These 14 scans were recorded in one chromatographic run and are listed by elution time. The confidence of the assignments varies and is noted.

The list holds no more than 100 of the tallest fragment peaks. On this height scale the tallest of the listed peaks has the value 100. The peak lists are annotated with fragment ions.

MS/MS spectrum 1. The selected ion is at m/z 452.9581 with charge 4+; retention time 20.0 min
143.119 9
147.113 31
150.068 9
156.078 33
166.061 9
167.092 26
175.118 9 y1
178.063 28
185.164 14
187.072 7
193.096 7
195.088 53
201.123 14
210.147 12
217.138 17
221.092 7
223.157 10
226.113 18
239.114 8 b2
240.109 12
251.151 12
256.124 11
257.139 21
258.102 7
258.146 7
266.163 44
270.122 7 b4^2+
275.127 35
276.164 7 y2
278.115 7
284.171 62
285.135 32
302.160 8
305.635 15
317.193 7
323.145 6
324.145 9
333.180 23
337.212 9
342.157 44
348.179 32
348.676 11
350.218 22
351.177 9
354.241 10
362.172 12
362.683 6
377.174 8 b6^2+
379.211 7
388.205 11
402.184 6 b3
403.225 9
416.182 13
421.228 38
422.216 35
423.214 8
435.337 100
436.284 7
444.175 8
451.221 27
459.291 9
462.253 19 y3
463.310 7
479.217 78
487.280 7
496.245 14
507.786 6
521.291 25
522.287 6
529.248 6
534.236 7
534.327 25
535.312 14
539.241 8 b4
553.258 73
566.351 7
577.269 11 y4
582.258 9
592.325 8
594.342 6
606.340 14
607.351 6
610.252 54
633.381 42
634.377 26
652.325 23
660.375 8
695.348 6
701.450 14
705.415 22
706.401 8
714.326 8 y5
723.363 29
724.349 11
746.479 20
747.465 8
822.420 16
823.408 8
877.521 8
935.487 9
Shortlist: {"HTYHVDINDHDWTR": 0.70}

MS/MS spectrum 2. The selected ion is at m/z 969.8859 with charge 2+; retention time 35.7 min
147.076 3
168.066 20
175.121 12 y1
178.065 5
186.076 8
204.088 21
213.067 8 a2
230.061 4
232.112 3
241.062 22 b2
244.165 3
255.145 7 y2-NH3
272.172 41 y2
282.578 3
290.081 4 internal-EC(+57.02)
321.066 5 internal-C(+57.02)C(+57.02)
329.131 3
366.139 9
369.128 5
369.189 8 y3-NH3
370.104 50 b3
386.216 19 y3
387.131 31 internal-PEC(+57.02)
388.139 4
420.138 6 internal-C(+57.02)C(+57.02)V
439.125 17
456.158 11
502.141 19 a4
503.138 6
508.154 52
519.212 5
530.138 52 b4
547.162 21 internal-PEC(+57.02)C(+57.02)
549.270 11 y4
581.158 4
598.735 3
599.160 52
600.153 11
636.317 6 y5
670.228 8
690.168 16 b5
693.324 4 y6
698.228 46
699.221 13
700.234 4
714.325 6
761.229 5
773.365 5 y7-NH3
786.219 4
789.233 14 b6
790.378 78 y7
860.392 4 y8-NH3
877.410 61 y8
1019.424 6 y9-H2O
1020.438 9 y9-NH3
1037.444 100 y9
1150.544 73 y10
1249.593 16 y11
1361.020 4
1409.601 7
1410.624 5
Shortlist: {"C(+39.99)PEC(+57.02)C(+57.02)VIC(+57.02)SPGSYNPR": 0.75}

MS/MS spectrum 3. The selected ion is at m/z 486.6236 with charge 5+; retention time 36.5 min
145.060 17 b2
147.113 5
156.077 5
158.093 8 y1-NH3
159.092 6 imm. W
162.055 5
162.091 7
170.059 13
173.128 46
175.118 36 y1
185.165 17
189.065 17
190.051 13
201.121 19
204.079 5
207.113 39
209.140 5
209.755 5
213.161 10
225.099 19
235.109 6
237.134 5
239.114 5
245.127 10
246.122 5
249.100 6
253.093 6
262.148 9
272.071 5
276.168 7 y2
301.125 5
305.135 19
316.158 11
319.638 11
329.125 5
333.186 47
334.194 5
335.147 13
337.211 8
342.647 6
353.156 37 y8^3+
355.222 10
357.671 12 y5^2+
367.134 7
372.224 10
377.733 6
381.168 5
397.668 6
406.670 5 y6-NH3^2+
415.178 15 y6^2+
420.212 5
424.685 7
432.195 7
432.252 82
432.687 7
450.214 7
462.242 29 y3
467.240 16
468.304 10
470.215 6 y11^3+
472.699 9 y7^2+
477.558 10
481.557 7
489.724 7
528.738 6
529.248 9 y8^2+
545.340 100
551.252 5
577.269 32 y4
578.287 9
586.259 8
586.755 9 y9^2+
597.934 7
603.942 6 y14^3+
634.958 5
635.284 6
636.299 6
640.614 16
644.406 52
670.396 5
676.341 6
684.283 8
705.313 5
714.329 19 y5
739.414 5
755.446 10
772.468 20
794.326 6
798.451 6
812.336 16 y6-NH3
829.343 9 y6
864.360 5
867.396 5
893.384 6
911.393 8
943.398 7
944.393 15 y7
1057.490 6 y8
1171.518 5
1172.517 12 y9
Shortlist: {"GSFSIQHTYHVDIN(+0.98)DHDWTR": 0.98}
Cleavages seen: 12 of 19; Protein match: Semenogelin-2 (SEMG2, Q02383); Position in protein: 61-80

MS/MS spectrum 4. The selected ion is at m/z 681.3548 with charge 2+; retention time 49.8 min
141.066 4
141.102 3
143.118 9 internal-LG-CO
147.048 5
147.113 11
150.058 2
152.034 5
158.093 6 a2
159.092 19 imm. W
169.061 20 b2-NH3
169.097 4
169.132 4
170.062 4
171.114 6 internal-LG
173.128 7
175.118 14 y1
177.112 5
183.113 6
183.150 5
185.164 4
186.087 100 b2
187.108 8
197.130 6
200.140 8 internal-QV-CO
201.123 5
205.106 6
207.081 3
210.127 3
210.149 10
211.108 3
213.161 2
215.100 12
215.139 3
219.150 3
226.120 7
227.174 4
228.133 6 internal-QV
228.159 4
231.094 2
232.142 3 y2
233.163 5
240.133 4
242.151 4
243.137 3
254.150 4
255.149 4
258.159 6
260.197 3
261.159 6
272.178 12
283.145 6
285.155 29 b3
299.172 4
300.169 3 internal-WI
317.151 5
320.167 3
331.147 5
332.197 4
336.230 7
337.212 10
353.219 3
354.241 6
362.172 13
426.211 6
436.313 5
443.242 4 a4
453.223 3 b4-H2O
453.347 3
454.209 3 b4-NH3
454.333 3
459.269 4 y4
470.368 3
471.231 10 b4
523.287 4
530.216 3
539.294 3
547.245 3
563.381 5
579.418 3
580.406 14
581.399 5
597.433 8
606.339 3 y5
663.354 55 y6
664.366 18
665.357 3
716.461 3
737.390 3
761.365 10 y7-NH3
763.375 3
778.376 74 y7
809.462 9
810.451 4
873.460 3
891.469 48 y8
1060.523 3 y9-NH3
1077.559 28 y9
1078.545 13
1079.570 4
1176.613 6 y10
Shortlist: {"GQVWIN(+0.98)GFNLGR": 0.99}
Cleavages seen: 9 of 11

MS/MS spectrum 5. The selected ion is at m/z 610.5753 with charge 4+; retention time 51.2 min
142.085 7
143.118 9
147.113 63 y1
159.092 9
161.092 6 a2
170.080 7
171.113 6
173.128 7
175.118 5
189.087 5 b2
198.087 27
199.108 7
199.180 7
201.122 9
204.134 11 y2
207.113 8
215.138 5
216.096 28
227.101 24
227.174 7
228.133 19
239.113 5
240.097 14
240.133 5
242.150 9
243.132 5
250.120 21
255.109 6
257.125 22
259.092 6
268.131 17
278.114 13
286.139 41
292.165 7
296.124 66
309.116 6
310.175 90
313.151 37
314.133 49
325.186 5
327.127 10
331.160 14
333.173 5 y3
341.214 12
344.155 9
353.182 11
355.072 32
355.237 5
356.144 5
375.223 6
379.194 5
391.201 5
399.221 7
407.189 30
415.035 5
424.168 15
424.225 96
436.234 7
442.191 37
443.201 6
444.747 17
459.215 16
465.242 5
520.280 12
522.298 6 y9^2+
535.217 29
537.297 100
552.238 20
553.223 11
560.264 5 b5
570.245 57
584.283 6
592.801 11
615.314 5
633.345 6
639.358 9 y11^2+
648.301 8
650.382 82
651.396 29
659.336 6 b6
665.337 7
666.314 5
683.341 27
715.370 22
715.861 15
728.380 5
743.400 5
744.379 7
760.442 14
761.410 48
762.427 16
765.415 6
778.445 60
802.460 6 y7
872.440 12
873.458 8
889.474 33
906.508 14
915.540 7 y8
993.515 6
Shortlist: {"STQKDVSQSSISFQIEKLVEGK selected as M+1": 0.55}

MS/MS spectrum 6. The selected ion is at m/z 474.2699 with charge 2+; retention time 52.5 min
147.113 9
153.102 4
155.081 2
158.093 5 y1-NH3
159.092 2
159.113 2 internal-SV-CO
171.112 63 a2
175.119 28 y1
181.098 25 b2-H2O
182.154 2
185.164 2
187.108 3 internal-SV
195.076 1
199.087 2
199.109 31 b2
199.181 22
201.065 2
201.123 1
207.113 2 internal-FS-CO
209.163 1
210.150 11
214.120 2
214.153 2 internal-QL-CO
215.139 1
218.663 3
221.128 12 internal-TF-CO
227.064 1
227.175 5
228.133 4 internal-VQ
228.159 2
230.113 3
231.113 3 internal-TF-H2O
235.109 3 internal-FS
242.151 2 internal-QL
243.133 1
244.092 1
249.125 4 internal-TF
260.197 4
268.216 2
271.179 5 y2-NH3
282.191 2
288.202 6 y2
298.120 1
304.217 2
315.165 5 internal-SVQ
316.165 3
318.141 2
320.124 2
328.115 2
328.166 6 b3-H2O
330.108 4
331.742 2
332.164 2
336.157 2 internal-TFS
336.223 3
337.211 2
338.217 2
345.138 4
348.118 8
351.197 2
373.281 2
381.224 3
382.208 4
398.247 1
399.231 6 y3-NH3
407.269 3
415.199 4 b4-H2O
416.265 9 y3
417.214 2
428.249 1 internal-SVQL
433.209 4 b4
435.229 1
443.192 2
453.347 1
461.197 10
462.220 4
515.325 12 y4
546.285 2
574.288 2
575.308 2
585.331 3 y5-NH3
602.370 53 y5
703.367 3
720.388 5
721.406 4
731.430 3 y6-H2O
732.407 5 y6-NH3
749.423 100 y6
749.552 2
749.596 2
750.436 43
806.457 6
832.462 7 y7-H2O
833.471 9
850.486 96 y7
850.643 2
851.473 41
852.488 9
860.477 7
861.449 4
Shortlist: {"PTFSVQLR": 0.99}
Cleavages seen: 7 of 7; Protein match: Mucin-6 (MUC6, Q6W4X9); Position in protein: 80-87

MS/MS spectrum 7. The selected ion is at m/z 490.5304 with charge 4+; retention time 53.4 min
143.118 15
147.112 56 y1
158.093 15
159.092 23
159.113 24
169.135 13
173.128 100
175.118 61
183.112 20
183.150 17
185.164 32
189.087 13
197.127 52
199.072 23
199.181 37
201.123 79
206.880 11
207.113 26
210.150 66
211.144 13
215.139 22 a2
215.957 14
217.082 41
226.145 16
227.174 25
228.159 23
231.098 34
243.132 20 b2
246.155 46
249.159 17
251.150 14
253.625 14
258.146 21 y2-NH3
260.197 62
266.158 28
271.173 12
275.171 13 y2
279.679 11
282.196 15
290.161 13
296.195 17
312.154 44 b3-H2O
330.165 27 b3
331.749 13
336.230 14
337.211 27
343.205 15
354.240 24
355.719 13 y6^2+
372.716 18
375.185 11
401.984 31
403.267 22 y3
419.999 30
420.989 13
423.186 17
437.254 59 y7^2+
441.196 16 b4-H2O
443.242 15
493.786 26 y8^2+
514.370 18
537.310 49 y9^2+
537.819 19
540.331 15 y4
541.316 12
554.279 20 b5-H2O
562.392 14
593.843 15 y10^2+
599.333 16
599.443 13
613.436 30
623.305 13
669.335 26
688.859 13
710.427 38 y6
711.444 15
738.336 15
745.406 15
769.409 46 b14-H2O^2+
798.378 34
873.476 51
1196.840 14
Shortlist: {"ELSELSLLSLYGIHKQK selected as M+1": 0.99}
Cleavages seen: 11 of 16; Protein match: Prostatic acid phosphatase (ACP3, P15309); Position in protein: 237-253

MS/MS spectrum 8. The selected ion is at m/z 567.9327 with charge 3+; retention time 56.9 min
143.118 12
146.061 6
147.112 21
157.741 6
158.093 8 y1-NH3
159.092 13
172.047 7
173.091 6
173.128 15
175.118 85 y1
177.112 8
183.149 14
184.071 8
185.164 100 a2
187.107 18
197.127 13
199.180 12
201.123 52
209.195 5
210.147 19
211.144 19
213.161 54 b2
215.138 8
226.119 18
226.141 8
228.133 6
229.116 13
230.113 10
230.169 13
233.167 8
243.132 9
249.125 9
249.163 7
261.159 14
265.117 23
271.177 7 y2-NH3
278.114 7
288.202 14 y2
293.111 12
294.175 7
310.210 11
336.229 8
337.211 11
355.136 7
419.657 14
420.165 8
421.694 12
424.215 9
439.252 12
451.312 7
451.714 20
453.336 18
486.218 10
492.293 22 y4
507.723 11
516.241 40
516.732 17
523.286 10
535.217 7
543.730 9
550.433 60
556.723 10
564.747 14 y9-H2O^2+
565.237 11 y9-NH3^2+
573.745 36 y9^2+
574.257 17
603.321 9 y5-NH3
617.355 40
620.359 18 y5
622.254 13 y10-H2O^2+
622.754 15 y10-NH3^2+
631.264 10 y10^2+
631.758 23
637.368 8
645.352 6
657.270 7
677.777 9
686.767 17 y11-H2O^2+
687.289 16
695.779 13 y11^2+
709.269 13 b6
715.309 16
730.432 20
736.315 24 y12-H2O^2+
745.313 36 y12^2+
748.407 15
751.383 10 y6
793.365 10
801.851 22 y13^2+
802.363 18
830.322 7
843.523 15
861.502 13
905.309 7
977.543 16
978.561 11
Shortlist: {"VLVEDDEIMQGFIR, carrying a calcium ion in place of two protons (+37.947 Da) at an undetermined site": 0.90}
Protein match: Glycodelin (PAEP, P09466); Position in protein: 143-156

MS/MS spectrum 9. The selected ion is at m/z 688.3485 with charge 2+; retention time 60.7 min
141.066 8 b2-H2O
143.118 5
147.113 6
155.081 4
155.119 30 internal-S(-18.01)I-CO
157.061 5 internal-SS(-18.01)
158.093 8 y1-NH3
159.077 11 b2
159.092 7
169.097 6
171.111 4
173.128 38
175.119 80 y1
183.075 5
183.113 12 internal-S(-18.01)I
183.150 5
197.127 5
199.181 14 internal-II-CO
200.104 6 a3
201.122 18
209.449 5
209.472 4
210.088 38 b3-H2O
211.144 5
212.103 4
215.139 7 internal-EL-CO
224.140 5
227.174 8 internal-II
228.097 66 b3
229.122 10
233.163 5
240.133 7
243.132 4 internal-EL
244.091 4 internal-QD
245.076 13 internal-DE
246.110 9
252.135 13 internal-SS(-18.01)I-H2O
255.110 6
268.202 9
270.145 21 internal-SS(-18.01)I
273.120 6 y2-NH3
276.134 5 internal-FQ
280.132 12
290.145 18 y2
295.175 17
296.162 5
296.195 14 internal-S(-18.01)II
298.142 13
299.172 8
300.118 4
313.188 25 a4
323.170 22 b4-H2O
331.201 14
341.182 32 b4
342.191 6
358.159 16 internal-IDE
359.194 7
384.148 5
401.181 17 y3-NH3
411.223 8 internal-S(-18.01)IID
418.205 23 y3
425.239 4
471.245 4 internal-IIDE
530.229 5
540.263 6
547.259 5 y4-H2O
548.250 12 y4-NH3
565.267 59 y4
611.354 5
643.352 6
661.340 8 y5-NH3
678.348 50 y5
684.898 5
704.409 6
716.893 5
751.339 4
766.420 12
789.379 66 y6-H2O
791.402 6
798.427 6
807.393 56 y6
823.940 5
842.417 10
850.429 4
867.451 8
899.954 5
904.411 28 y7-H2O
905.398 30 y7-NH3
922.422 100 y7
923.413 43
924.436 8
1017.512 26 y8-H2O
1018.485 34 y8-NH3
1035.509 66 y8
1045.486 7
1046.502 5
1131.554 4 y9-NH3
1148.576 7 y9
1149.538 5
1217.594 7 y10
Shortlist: {"ASS(-18.01)IIDELFQDR": 0.70, "AS(-18.01)SIIDELFQDR": 0.15}
Same sequence; the site is what is uncertain.
Protein match: Clusterin (CLU, P10909); Position in protein: 183-194

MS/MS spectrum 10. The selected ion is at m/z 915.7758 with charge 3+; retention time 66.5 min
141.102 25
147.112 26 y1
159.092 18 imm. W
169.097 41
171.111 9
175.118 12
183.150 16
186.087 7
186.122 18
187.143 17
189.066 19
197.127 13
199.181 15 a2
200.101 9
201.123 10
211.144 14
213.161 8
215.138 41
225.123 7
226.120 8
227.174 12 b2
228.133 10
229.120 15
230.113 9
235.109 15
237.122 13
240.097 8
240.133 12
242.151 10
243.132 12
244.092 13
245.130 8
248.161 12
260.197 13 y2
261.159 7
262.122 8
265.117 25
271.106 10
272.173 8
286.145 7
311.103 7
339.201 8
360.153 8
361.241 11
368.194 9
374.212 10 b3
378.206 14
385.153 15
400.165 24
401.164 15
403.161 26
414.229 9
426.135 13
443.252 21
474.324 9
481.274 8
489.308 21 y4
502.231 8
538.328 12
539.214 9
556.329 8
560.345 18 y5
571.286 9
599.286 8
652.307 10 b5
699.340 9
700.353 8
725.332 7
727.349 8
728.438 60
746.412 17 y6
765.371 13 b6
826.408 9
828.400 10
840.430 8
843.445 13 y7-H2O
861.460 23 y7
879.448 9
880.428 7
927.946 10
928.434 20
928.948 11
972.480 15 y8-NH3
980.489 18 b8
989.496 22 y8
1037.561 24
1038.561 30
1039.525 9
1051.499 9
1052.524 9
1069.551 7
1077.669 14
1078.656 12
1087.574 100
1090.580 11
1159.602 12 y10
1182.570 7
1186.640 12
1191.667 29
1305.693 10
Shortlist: {"ILM(+15.99)YDITNEESFNAVQDWATQIK": 0.99}
Cleavages seen: 13 of 22; Protein match: Ras-related protein Rab-3B (RAB3B, P20337); Position in protein: 99-121

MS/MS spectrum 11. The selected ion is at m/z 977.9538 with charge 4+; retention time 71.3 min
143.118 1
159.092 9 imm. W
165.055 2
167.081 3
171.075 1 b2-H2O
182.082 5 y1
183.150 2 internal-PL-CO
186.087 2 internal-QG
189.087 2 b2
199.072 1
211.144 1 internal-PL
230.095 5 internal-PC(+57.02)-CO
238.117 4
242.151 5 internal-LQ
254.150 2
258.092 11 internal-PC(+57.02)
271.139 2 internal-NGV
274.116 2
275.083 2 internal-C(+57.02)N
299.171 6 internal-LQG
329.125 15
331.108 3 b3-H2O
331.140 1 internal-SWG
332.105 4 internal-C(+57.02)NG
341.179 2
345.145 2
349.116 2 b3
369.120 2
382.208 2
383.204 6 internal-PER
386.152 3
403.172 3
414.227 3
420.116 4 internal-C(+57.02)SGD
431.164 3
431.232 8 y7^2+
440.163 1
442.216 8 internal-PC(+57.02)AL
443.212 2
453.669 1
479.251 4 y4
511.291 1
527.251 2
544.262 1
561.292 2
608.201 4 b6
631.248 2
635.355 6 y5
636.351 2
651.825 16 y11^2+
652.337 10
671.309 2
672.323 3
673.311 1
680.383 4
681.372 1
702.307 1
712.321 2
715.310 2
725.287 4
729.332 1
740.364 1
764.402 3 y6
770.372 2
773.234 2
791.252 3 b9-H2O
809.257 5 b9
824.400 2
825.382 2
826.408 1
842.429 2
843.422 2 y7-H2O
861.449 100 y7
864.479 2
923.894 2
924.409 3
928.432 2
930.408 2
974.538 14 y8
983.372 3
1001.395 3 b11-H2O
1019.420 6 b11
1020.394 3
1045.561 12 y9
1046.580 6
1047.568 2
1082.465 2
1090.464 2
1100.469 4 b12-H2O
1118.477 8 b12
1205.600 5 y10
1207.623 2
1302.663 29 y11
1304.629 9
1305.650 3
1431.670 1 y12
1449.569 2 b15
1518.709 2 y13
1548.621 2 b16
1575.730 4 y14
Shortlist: {"STC(+57.02)SGDSGGPLVC(+57.02)NGVLQGITSWGSEPC(+57.02)ALPERPSLY": 0.99}
Cleavages seen: 20 of 36; Protein match: Prostate-specific antigen (KLK3, P07288); Position in protein: 207-243

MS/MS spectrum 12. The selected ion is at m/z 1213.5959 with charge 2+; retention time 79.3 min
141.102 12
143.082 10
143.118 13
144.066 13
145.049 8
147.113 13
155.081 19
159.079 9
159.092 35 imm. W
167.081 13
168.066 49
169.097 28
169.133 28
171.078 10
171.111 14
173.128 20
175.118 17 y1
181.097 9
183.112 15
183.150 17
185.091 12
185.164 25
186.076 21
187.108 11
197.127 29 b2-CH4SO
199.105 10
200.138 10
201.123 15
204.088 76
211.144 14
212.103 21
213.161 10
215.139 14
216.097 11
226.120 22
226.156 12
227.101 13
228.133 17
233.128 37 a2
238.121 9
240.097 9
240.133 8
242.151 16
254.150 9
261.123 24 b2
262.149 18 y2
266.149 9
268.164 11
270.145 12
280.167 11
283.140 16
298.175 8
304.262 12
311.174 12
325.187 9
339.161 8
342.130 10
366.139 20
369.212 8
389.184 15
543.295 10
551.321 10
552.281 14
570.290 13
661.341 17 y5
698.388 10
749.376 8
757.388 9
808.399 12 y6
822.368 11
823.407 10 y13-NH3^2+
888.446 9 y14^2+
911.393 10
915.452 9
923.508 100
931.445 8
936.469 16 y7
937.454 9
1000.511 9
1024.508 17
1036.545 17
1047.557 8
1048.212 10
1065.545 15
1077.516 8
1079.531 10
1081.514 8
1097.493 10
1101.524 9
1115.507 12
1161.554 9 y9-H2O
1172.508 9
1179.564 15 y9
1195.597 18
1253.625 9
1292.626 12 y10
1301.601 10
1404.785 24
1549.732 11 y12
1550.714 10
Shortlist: {"M(+15.99)LNTSSLLEQLNEQFNWVSR selected as M+1": 0.85, "M(+15.99)LN(+0.98)TSSLLEQLNEQFNWVSR": 0.05}
A deamidated peptide is hard to tell from a heavier isotope of the unmodified one.
Cleavages seen: 10 of 19; Protein match: Clusterin (CLU, P10909); Position in protein: 352-371

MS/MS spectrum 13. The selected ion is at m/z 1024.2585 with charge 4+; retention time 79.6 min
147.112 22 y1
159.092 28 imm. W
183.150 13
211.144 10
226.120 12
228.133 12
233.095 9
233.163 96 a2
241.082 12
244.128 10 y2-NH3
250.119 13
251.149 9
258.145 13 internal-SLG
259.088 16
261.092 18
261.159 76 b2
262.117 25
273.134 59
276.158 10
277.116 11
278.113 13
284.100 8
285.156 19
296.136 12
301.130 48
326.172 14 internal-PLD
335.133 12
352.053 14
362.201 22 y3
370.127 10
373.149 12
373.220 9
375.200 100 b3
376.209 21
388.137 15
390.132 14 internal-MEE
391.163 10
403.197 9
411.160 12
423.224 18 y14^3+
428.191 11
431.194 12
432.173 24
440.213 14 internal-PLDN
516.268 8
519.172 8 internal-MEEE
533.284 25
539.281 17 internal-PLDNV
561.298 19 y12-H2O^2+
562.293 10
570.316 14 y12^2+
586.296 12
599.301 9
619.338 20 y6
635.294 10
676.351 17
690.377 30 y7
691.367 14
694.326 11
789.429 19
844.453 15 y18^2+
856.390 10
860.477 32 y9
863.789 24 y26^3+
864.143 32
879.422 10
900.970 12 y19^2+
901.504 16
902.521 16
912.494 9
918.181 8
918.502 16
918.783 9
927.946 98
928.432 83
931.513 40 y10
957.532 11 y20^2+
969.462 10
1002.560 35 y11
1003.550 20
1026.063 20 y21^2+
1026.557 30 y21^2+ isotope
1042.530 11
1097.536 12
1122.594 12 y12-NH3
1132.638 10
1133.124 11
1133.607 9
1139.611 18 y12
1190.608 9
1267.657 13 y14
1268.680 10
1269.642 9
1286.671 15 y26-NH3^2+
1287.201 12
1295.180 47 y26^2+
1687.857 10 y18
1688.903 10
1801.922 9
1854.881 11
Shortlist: {"FINWMEEEFNYPLDNVHLLGYSLGAHAAGIAGSLTNK selected as M+2": 0.80, "FINWMEEEFN(+0.98)YPLDNVHLLGYSLGAHAAGIAGSLTNK selected as M+1": 0.05}
A deamidated peptide is hard to tell from a heavier isotope of the unmodified one.
Protein match: Lipoprotein lipase (LPL, P06858); Position in protein: 138-174

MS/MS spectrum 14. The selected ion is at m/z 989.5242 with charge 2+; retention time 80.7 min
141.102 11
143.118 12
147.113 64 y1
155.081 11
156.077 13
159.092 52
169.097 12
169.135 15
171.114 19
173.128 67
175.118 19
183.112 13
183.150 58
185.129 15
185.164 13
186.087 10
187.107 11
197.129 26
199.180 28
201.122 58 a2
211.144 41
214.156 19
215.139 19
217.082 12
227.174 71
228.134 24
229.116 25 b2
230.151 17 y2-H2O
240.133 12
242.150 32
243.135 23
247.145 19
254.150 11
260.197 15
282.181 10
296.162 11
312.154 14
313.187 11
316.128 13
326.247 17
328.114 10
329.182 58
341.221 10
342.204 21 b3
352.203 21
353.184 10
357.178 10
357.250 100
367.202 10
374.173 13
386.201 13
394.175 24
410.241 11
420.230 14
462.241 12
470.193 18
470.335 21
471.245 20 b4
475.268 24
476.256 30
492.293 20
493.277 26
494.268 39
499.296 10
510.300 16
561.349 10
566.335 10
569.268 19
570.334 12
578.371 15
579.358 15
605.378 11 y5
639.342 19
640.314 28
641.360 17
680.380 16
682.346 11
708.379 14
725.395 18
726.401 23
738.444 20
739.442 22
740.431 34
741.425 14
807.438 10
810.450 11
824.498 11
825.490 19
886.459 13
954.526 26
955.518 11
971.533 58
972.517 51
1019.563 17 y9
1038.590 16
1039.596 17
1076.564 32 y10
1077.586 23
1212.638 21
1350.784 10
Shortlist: {"DLLEMLSVGPSMVMILTK selected as M+1": 0.25}

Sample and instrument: The origin of the sample is Homo sapiens. The study compares the proteome of whole ejaculate with the proteomes of seminal plasma and spermatozoa separated from the same ejaculate. The aim is to judge whether ejaculate can serve as a simple specimen for protein markers of male fertility. Semen came from three healthy normozoospermic fertile donors; each fraction was measured by label-free shotgun proteomics with technical replicate injections. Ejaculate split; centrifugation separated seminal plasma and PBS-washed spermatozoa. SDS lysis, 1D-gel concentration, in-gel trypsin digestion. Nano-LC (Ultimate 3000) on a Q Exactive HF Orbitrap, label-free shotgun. Conditions of this sample: material: whole ejaculate; clinical group: healthy normozoospermic fertile. For digestion, trypsin was used. Source instrument: Q Exactive HF.